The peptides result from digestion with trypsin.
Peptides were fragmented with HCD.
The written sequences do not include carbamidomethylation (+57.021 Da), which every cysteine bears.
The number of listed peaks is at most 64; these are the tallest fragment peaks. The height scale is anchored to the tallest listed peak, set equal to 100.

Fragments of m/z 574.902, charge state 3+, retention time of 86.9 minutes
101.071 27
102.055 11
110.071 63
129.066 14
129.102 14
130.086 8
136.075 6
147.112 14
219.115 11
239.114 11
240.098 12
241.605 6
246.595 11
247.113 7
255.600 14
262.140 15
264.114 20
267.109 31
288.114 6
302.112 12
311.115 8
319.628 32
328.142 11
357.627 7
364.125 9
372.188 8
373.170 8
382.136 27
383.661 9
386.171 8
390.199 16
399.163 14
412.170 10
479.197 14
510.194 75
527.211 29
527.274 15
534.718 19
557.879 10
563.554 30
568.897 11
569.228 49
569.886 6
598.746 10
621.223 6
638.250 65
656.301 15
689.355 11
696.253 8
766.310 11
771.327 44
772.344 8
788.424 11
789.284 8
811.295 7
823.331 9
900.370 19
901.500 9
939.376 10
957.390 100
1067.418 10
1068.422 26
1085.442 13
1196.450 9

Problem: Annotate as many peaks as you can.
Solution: y(1) 147.112, y(2) 262.140, y(3) 390.199, y(5) 656.301, y(6) 771.327, y(6)++ 386.171, y(7) 900.370, y(8) 957.390, y(8)++ 479.197, y(9) 1085.442, b(2) 267.109, b(3) 382.136, b(4) 510.194, b(4)++ 255.600, b(5) 638.250, b(5)++ 319.628, b(6) 766.310, b(6)++ 383.661, b(7) 823.331, b(7)++ 412.170, b(10) 1196.450, y(1)-H2O 129.102, y(1)-NH3 130.086, y(3)-H2O 372.188, y(3)-NH3 373.170, y(8)-H2O 939.376, y(9)-NH3 1068.422, y(9)-NH3++ 534.718, y(10)-NH3++ 598.746, b(3)-H2O 364.125, b(4)-H2O++ 246.595, b(5)-NH3 621.223, b(5)-NH3++ 311.115, a(2) 239.114, precursor-H2O+++ 568.897, precursor-NH3+++ 569.228, Q immonium 101.071, E immonium 102.055, H immonium 110.071

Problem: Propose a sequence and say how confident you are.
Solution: {"HEDQQQGEDEHQDK": "near certain"}

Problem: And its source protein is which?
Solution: Beta-casein (CSN2, P05814), residues 41 to 54.